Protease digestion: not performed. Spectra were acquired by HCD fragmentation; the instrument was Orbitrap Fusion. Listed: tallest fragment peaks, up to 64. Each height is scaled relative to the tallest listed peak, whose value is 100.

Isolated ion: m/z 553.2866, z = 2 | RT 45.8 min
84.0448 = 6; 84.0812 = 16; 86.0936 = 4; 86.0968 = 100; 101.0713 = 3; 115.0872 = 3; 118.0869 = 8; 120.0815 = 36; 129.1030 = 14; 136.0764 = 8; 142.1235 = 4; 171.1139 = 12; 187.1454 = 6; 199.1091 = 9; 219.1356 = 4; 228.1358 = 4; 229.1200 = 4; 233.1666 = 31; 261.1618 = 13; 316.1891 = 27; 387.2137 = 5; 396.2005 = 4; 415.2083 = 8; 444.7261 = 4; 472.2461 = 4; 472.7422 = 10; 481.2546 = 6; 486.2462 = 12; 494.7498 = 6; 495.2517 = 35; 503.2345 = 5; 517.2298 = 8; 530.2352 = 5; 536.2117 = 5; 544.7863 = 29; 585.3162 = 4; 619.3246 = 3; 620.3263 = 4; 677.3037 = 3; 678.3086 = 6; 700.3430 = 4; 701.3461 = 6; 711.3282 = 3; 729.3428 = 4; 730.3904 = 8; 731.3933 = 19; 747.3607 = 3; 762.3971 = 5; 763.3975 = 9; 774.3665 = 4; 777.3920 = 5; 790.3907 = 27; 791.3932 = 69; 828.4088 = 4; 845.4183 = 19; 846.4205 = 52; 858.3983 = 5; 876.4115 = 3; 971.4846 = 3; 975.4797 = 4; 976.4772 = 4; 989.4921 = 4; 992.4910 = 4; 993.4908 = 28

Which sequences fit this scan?
IFDSRGNPTV
Probability correct: 99%

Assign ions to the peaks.
118.0869 = y1 | 219.1356 = y2 | 316.1891 = y3 | 730.3904 = y7 | 845.4183 = y8 | 992.4910 = y9 | 261.1618 = b2 | 619.3246 = b5 | 790.3907 = b7 | 494.7498 = b9 2+ | 233.1666 = a2 | 762.3971 = a7 | 415.2083 = internal SRGN | 86.0968 = L/I immonium | 120.0815 = F immonium

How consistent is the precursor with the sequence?
Taking 553.2855 as the calculated m/z, the error equals +2.1 ppm.